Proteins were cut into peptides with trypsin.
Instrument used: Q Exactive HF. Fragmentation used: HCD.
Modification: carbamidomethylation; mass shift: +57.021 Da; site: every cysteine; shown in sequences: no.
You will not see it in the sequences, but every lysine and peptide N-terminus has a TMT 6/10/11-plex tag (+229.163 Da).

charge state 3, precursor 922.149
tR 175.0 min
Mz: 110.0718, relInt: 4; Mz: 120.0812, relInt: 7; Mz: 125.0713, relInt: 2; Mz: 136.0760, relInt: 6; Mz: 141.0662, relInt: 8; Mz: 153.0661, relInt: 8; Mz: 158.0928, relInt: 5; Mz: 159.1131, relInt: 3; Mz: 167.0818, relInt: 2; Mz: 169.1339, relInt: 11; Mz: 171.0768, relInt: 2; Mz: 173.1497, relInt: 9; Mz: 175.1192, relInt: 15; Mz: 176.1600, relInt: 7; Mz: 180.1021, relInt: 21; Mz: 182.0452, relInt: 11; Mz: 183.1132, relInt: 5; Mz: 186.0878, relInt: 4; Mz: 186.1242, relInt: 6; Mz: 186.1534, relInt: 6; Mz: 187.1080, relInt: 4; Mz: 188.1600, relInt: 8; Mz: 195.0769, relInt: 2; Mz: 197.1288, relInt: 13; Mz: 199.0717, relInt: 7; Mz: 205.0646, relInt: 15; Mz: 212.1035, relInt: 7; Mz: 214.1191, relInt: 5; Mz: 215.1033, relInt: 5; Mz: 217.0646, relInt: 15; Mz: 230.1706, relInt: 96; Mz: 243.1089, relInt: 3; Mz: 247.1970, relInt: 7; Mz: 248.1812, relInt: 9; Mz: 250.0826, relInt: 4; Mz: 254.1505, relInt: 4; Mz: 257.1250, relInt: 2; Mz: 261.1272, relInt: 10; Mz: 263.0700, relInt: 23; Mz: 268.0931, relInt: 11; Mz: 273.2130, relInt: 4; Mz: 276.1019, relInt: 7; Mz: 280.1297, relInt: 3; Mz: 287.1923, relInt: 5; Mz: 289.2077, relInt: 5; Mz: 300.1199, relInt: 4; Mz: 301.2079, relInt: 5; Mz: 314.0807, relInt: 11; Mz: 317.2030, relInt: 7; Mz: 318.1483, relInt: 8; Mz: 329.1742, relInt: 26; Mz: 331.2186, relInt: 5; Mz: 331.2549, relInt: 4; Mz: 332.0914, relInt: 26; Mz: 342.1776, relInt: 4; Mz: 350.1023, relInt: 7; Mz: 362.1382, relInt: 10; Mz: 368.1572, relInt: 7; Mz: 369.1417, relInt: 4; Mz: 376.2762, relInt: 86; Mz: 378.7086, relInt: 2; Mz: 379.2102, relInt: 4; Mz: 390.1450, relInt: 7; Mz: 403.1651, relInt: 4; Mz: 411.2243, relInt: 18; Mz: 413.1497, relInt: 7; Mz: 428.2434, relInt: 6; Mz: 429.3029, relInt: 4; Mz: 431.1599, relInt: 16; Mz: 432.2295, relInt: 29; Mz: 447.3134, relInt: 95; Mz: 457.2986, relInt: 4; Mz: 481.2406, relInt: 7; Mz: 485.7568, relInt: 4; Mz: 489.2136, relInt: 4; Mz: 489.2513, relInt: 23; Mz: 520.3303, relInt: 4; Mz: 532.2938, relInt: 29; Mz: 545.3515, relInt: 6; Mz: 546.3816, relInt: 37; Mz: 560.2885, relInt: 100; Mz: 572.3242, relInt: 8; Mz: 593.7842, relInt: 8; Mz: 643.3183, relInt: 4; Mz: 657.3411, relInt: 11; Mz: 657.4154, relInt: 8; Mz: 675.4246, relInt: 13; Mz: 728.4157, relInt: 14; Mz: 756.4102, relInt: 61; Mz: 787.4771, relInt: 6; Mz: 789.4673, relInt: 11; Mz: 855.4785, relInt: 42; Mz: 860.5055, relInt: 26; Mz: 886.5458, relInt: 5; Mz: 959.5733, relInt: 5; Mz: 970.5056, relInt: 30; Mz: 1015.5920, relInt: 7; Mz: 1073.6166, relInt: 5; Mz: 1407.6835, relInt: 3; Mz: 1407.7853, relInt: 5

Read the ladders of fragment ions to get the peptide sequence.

The precursor appears at m/z 922.149 with charge 3+; its neutral mass is 2763.425 Da.

y-ion ladder, read starting at the C-terminus, from H2O plus a proton (19.018):
y1 376.2762: +357.2584 = K(+229.16)
y2 447.3134: +71.0372 = A
y3 546.3816: +99.0682 = V
y4 675.4246: +129.0430 = E
y5 789.4673: +114.0427 = N
y6 860.5055: +71.0382 = A
y7 959.5733: +99.0678 = V
y8 1073.6166: +114.0433 = N
Remainder from the last y ion to MH+: 1690.82 = an open gap

b series, reading in from the N-terminus, initial value a proton (1.007):
b1 317.2030: +316.1957 = S with the terminal +229.16
b2 432.2295: +115.0265 = D
b3 489.2513: +57.0218 = G
b4 560.2885: +71.0372 = A
b5 657.3411: +97.0526 = P
b6 756.4102: +99.0691 = V
b7 855.4785: +99.0683 = V
b8 970.5056: +115.0271 = D

The complement of y 1073.6166 lies 721.32 from b 970.5056: an open gap

Putting the steps together: SDGAPVVD(721.32 Da)NVANEVAK. This is not a full sequence.

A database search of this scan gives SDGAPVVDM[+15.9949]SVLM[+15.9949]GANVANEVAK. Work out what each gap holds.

721.32 Da is M[+15.9949]SVLM[+15.9949]GA, whose residues add up to 721.314.
Total: 2763.419 Da calculated, 2763.425 Da from the precursor.

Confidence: 0.99
Identified fragments:
internal AN-CO: 158.0928
internal SV-CO: 159.1131
internal PV-CO: 169.1339
internal AN: 186.0878
internal NV-CO: 186.1242
internal SV: 187.1080
internal PV: 197.1288
internal M[+15.9949]G: 205.0646
internal NV: 214.1191
internal VD: 215.1033
whole tag: 230.1706
internal GAN: 243.1089
internal LM[+15.9949]: 261.1272
internal DM[+15.9949]: 263.0700
internal M[+15.9949]GA: 276.1019
a1: 289.2077
b1: 317.2030
internal LM[+15.9949]G: 318.1483
internal DM[+15.9949]S-H2O: 332.0914
internal GANV: 342.1776
internal DM[+15.9949]S: 350.1023
internal VDM[+15.9949]: 362.1382
y1: 376.2762
internal M[+15.9949]GAN: 390.1450
internal PVVD: 411.2243
y2-H2O: 429.3029
b2: 432.2295
y2: 447.3134
b3: 489.2513
a4: 532.2938
y3: 546.3816
b4: 560.2885
b5: 657.3411
y4-H2O: 657.4154
y4: 675.4246
a6: 728.4157
b6: 756.4102
y5: 789.4673
b7: 855.4785
y6: 860.5055
y7: 959.5733
b8: 970.5056
y8: 1073.6166